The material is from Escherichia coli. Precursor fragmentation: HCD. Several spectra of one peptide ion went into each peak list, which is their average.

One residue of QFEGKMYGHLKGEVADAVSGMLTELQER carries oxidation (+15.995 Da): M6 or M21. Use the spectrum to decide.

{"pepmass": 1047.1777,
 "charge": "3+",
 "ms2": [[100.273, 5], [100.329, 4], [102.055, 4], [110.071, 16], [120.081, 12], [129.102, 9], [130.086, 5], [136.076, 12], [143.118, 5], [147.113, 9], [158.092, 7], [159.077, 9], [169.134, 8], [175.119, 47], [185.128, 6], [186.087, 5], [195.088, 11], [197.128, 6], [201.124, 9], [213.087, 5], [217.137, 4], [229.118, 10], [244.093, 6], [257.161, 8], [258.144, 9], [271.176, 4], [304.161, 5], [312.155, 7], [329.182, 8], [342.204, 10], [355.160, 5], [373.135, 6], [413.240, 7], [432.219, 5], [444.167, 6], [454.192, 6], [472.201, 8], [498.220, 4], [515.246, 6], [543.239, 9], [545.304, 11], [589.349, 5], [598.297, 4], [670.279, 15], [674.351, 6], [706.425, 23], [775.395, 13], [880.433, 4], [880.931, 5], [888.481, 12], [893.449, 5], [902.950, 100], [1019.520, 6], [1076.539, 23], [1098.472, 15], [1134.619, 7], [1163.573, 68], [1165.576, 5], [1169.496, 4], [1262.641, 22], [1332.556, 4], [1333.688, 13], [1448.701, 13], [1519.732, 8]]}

It sits on M6: QFEGKM[Oxidation]YGHLKGEVADAVSGMLTELQER. The modification must be on M6, not on M21, to fit y17^2 at 902.950, y9 at 1076.539 and y10 at 1163.573.

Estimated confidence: 98%
Ions assigned: E immonium (102.055) | H immonium (110.071) | F immonium (120.081) | Y immonium (136.076) | y1-NH3 (158.092) | y1 (175.119) | int. GH (195.088) | int. EV-CO (201.124) | int. EV (229.118) | int. AVS (258.144) | y2 (304.161) | y3 (432.219) | y4 (545.304) | y5 (674.351) | y6 (775.395) | y7 (888.481) | y17^2 (902.950) | y8 (1019.520) | y9 (1076.539) | y10 (1163.573) | y11 (1262.641) | y12 (1333.688) | y13 (1448.701) | y14 (1519.732)